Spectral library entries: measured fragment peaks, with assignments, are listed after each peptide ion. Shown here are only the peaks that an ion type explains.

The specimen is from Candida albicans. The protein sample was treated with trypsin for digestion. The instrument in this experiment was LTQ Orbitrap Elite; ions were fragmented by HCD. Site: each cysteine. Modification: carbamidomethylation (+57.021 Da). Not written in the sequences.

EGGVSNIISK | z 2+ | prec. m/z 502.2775
129.103 <1000> y1-H2O
661.392 <969> y6
297.157 <789> int(SNI-H2O)
234.146 <768> y2
315.168 <501> int(SNI)
347.231 <385> y3
169.062 <332> b2-H2O
147.114 <330> y1
202.083 <306> int(SN)
325.153 <225> b4-H2O
102.056 <187> a1
130.087 <167> y1-NH3
574.360 <141> y5
460.316 <125> y4
639.314 <115> b7-H2O
244.094 <111> b3
216.100 <109> a3
412.186 <97> b5-H2O
216.135 <96> y2-H2O
228.136 <93> int(NI)
817.485 <84> y8
874.507 <79> y9
428.254 <77> int(SNII)
187.073 <73> b2
644.369 <72> y6-NH3
157.098 <59> int(GV)
159.077 <58> a2
760.460 <55> y7
200.141 <49> int(NI-CO)
201.125 <41> int(IS)
226.084 <38> b3-H2O
187.109 <35> int(VS)
526.231 <34> b6-H2O
643.384 <32> y6-H2O
244.131 <31> int(GVS)
169.099 <26> int(VS-H2O)
341.222 <26> int(NII)
101.108 <25> imm. K
226.120 <22> int(GVS-H2O)
Estimated probability: 0.99

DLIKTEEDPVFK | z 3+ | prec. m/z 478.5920
201.125 <1000> a2
129.103 <927> y1-H2O
294.183 <325> y2
490.305 <299> y4
120.082 <281> imm. F
147.114 <277> y1
130.087 <157> y1-NH3
964.466 <145> y8
229.119 <110> b2
197.130 <106> y3++
102.056 <95> imm. E
245.657 <70> y4++
546.786 <47> y9++
393.252 <42> y3
276.173 <42> y2-H2O
344.200 <37> int(PVF)
863.412 <36> y7
605.338 <35> y5
734.377 <30> y6
312.156 <30> int(DPV)
475.169 <27> int(TEED)
946.453 <26> y8-H2O
Estimated probability: 0.99

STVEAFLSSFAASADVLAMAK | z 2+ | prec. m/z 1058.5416
120.081 <1000> imm. F
129.103 <550> y1-H2O
1368.684 <510> y14
147.113 <424> y1
270.147 <379> b3-H2O
1281.636 <369> y13
1047.554 <359> y11
300.157 <336> int(VEA)
201.125 <332> y2-NH3
976.509 <331> y10
905.474 <310> y9
420.230 <300> y4
488.240 <300> b5
533.314 <253> y5
1194.620 <246> y12
470.229 <235> b5-H2O
218.151 <234> y2
171.078 <230> b2-H2O
349.192 <228> y3
1481.767 <224> y15
130.087 <222> y1-NH3
102.056 <176> imm. E
399.191 <167> b4-H2O
617.300 <164> b6-H2O
200.141 <161> y2-H2O
635.310 <151> b6
747.412 <143> y7
632.377 <139> y6
348.155 <128> int(EAF)
461.244 <126> int(EAFL)
Estimated probability: 0.99

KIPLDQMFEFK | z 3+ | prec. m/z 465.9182
120.082 <1000> imm. F
129.103 <383> y1-H2O
147.114 <185> y1
294.183 <156> y2
326.173 <106> int(PLD)
104.054 <104> imm. M
570.296 <96> y4
130.087 <90> y1-NH3
405.216 <62> y3-H2O
101.072 <62> imm. Q
454.231 <45> int(PLDQ)
225.161 <39> b2-NH3
701.334 <37> y5
102.056 <35> imm. E
242.188 <34> b2
339.241 <27> b3
812.374 <25> y6-NH3
224.176 <25> b2-H2O
452.326 <22> b4
276.174 <19> y2-H2O
101.108 <19> a1
567.357 <19> b5
408.161 <17> int(MFE)
322.216 <16> b3-NH3
423.222 <16> y3
695.413 <15> b6
678.385 <12> b6-NH3
435.300 <11> b4-NH3
311.247 <11> a3
424.333 <11> a4
520.258 <10> y8-H2O++
Estimated probability: 0.99